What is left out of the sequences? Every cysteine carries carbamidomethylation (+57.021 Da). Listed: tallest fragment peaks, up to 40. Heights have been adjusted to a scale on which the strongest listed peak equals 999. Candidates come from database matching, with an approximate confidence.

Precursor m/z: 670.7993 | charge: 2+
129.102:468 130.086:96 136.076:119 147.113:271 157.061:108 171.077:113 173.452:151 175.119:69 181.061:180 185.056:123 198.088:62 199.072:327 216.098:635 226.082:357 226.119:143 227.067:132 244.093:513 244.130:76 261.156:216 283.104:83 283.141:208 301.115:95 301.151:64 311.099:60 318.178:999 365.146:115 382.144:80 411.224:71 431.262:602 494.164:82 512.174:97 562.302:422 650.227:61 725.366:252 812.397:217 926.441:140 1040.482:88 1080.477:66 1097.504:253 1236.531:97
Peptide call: NEGNNSYMIGNK
Reliability: very high, 99%
Close rivals: n/a
Molecular formula: C54H85N17O21S | Theoretical neutral mass: 1339.5827 Da | Backbone bonds with an ion: 10 of 11 | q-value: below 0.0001
Matched peaks:
129.102 468 y1-H2O+
130.086 96 y1-NH3+
136.076 119 Imm-Y
147.113 271 y1+
157.061 108 ?
171.077 113 ?
173.452 151 ?
175.119 69 ?
181.061 180 ?
185.056 123 ?
198.088 62 ?
199.072 327 ?
216.098 635 a2+
226.082 357 b2-H2O+
226.119 143 ?
227.067 132 b2-NH3+
244.093 513 b2+
244.130 76 y2-NH3+
261.156 216 y2+
283.104 83 b3-H2O+
283.141 208 ?
301.115 95 b3+
301.151 64 y3-NH3+
311.099 60 ?
318.178 999 y3+
365.146 115 internal NSY
382.144 80 internal SYM
411.224 71 ?
431.262 602 y4+
494.164 82 ?
512.174 97 b5-NH3+
562.302 422 y5+
650.227 61 ?
725.366 252 y6+
812.397 217 y7+
926.441 140 y8+
1040.482 88 y9+
1080.477 66 y10-NH3+
1097.504 253 y10+
1236.531 97 ?

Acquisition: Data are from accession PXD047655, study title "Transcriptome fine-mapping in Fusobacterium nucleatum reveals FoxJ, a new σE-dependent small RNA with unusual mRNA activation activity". The analysed material came from Fusobacterium nucleatum subsp. nucleatum ATCC 23726. Conditions of this sample: strain: ATCC 23726; material: cells; genome: NZ_CP028109.1. The proteins were cleaved with trypsin. MS2 spectra: HCD, acquired on Orbitrap Fusion.